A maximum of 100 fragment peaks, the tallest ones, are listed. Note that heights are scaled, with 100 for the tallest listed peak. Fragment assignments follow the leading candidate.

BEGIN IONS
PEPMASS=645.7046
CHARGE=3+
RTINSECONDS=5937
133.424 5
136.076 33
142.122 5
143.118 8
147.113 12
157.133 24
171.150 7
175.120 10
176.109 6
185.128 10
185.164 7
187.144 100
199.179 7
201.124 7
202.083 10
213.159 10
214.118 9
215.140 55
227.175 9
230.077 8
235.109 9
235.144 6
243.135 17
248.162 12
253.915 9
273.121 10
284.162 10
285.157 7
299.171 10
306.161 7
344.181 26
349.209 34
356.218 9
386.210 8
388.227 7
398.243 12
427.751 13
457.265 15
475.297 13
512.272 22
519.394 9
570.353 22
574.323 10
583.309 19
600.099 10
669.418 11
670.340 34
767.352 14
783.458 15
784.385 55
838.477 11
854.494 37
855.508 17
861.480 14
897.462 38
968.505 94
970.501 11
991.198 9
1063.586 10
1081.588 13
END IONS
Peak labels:
136.076,Y immonium
147.113,y1
157.133,internal-AI-CO
185.128,internal-AI
185.164,internal-LV-CO
187.144,a2
199.179,internal-LL-CO
202.083,internal-NS
213.159,internal-LV
214.118,internal-VN
215.140,b2
227.175,internal-LL
235.109,internal-AY
243.135,internal-LE
248.162,y2
273.121,internal-NSA
285.157,internal-VNA
299.171,internal-NAI
344.181,b3
349.209,y3
356.218,internal-LEL
398.243,internal-LVNA
457.265,b4
512.272,y4
570.353,b5
574.323,y16^3
583.309,y5
669.418,b6
670.340,y6
767.352,y7-NH3
783.458,b7
784.385,y7
854.494,b8
897.462,y8
968.505,y9
1063.586,y10-H2O
1081.588,y10
Proposed peptide: TLELLVNAIAINSAYTTK - 99%
Formula: C87H147N21O28
Monoisotopic mass: 1934.0724 Da
Intensity explained: 80%
Species: Mus musculus
Neutral mass: 1934.092 Da

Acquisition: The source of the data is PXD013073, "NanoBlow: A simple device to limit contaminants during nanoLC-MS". The material is from Mus musculus. The digesting enzyme was trypsin. Mass spectrometer Q Exactive, fragmentation HCD.